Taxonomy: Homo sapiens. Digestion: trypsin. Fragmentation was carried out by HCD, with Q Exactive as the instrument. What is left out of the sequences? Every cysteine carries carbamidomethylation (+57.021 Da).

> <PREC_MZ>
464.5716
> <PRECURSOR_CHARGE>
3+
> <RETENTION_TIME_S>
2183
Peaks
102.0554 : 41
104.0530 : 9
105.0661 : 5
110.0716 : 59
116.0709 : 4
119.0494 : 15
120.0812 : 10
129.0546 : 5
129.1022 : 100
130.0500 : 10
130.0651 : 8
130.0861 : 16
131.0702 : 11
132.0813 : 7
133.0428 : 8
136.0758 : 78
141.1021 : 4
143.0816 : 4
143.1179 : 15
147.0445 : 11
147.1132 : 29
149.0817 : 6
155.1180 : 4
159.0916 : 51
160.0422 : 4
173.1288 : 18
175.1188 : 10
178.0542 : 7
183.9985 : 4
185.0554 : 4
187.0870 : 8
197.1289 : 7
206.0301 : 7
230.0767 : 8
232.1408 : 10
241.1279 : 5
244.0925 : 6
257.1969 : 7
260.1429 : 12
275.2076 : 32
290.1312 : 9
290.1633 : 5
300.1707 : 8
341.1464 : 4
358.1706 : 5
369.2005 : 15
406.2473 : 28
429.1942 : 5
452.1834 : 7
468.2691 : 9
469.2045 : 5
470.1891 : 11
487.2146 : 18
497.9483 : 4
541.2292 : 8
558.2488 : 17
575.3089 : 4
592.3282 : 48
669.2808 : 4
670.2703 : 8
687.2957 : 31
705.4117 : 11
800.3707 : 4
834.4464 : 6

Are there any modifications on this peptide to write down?
None to report.

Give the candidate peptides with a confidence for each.
KDNEAEIWMKK
Reliability: very high

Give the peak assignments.
immonium E	102.0554
immonium M	104.0530
y1-H2O	129.1022
y1-NH3	130.0861
y1	147.1132
immonium W	159.0916
y2-H2O	257.1969
y2	275.2076
b3-NH3	341.1464
b3	358.1706
y3	406.2473
b4-H2O	469.2045
b4-NH3	470.1891
b4	487.2146
b5-NH3	541.2292
b5	558.2488
y4-NH3	575.3089
y4	592.3282
b6-H2O	669.2808
b6-NH3	670.2703
b6	687.2957
y5	705.4117
b7	800.3707
y6	834.4464